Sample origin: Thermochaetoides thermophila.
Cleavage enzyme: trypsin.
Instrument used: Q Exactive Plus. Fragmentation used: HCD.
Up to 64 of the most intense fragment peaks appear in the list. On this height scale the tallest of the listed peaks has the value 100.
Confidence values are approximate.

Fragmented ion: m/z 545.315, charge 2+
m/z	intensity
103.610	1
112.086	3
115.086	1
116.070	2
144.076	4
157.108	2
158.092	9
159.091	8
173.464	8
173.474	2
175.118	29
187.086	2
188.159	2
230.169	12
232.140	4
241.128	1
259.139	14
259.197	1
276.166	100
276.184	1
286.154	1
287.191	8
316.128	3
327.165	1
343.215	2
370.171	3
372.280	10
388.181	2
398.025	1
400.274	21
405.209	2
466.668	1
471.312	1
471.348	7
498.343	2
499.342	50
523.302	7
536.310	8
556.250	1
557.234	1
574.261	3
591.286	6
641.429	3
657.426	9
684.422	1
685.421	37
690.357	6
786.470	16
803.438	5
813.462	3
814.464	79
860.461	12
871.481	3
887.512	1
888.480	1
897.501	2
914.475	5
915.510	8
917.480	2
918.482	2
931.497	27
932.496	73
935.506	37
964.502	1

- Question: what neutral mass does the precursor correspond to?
  Neutral mass = 2 × (m/z − 1.00728) = 1088.615 Da.

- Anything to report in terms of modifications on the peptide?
  Yes. What should be reported: a TMT 6/10/11-plex tag on the N-terminus.

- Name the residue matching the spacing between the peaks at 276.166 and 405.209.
  They sit 129.043 apart, and that matches glutamate (E) (residue mass 129.043).

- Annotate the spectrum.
  276.166 [y_2], 814.464 [b_5], 499.342 [b_3], 685.421 [b_4], 175.118 [y_1], 400.274 [b_2], 786.470 [a_5], 259.139 [y_2-NH3], 230.169 [cleaved tag], 372.280 [a_2], 657.426 [a_4], 158.092 [y_1-NH3], 159.091 [immonium W], 915.510 [b_6], 536.310 [prec-H2O++], 287.191 [b_1], 471.348 [a_3], 690.357 [y_5], 591.286 [y_4], 803.438 [y_6], 574.261 [y_4-NH3], 112.086 [immonium R-NH3], 316.128 [int. WE], 897.501 [b_6-H2O], 388.181 [y_3-NH3], 405.209 [y_3], 157.108 [y_1-H2O], 286.154 [int. VW], 887.512 [a_6], 259.197 [a_1]

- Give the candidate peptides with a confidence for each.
  - (tmt)-GLVWETR [0.99]

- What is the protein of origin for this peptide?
  inositol-3-phosphate synthase (CTHT_0052500, G0SDP4, Chaetomium thermophilum), residues 119 to 125.